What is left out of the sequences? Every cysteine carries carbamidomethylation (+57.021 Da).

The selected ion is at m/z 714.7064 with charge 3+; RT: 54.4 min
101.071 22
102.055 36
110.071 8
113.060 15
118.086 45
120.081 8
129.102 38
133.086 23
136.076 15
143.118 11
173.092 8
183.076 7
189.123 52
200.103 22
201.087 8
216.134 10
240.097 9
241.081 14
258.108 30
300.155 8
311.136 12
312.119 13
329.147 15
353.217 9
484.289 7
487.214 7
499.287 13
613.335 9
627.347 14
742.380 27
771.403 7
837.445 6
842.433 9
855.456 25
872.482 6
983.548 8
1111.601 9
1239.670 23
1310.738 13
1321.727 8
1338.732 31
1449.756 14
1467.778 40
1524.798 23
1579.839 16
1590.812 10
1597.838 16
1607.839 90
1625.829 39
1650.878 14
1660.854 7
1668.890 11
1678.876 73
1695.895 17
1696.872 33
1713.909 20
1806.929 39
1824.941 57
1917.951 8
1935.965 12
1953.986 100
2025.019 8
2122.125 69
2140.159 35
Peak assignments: 101.071 (Imm-Q), 102.055 (Imm-E), 118.086 (y1), 173.092 (a2), 183.076 (b2-H2O), 189.123 (y2), 200.103 (AQ internal), 201.087 (b2), 216.134 (SK internal), 240.097 (QE-H2O internal), 258.108 (QE internal), 300.155 (y3-H2O), 311.136 (AQE-H2O internal), 329.147 (AQE internal), 484.289 (KQQV internal), 499.287 (b5), 627.347 (b6), 742.380 (b7), 837.445 (b8-H2O), 855.456 (b8), 983.548 (b9), 1111.601 (b10), 1239.670 (b11), 1310.738 (a12), 1338.732 (b12), 1449.756 (b13-H2O), 1467.778 (b13), 1524.798 (b14), 1607.839 (b15-H2O), 1668.890 (a16), 1678.876 (b16-H2O), 1696.872 (b16), 1806.929 (b17-H2O), 1824.941 (b17), 1935.965 (b18-H2O), 1953.986 (b18), 2025.019 (b19)
Match: [Acetyl]-ASKGLQDLKQQVEGTAQEAV (0.98)
Formula: C90H152N26O34
Error: +0.4 ppm
Matched intensity: 68%
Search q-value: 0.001
Protein match: Adipogenesis regulatory factor (ADIRF, Q15847)
Order taken from the database: A1-S2, K3-L5, T15-A16

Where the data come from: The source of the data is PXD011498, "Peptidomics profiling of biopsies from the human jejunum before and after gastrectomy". Organism of origin: Homo sapiens. Sample details: material: jejunum biopsy tissue; extract: peptides, guanidine HCl homogenate, acetonitrile precipitation, HLB solid phase extraction, reduced and alkylated. The peptides went into the measurement without being digested by a protease. What were the spectra measured on? Q Exactive.